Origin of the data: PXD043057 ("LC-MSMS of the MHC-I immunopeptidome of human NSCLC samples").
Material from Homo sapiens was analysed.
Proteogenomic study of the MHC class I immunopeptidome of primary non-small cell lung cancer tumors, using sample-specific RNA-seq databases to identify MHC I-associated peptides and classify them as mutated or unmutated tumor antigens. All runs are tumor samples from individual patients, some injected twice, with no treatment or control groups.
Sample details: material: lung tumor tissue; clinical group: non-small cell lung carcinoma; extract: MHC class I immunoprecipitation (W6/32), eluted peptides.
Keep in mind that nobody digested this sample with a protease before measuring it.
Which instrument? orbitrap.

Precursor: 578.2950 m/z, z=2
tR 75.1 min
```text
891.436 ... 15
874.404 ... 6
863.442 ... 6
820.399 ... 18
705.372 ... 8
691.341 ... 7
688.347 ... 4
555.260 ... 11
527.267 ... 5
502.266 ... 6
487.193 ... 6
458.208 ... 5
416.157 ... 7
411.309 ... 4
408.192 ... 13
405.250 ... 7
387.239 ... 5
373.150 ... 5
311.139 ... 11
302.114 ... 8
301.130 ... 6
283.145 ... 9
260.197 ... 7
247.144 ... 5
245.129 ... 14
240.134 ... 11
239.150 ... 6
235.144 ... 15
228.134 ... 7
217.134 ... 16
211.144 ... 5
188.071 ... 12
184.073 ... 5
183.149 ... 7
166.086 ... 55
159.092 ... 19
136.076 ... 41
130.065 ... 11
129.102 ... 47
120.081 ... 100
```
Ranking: {"KYLNWDAVF": "firm, 99%"}
Matched intensity: 61%
Cleavages seen: 5 of 8
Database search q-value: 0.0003
Peak identities: y_1 166.086, b_3 405.250, b_5 705.372, b_6 820.399, b_7 891.436, y_2-18 247.144, b_3-18 387.239, b_4-17 502.266, b_5-17 688.347, b_7-17 874.404, a_7 863.442, internal-LN 228.134, internal-NW 301.130, internal-WD 302.114, internal-WDA 373.150, internal-NWD 416.157, internal-NWDA 487.193, immonium F 120.081, immonium Y 136.076, immonium W 159.092